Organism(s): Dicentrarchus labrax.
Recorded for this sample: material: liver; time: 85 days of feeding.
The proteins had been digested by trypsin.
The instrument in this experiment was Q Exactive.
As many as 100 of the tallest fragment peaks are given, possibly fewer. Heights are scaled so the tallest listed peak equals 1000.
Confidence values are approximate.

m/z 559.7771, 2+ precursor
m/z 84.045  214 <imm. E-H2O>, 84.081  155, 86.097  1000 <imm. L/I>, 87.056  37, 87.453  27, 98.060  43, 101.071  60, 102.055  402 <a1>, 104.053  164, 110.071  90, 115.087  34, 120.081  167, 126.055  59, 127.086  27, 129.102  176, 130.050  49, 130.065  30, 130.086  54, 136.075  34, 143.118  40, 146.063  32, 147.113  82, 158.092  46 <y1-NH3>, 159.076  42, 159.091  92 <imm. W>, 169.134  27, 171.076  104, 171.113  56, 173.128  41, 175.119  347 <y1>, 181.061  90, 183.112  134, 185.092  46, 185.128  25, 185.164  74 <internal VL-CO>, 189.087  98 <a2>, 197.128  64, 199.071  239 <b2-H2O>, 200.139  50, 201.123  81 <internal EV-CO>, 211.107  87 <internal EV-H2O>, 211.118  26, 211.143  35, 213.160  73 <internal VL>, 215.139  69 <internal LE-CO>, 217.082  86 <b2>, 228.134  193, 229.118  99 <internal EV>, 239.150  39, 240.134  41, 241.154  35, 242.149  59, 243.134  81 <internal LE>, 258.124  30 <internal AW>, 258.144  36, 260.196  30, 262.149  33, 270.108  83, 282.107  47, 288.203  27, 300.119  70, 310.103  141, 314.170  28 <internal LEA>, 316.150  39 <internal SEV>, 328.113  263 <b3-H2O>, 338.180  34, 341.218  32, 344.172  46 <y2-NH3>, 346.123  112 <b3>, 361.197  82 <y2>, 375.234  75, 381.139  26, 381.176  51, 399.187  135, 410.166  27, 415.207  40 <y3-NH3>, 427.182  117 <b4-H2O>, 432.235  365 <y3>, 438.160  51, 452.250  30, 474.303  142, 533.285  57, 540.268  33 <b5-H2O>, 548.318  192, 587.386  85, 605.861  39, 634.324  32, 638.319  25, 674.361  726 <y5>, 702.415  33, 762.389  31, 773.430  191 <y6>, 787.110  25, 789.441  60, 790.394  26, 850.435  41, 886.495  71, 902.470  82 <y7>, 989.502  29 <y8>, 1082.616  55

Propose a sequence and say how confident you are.
ESEVLEAWR
Estimated probability: 99%
Apparently also in the isolation window: LNLQKPVPSDIVISR, charge 3, m/z 560.33; its peaks: b2 228.134, y2 262.149, b3 341.218, y3 375.234, y4 474.303, y5 587.386, y6 702.415, y7 789.441, y8 886.495, y10 1082.616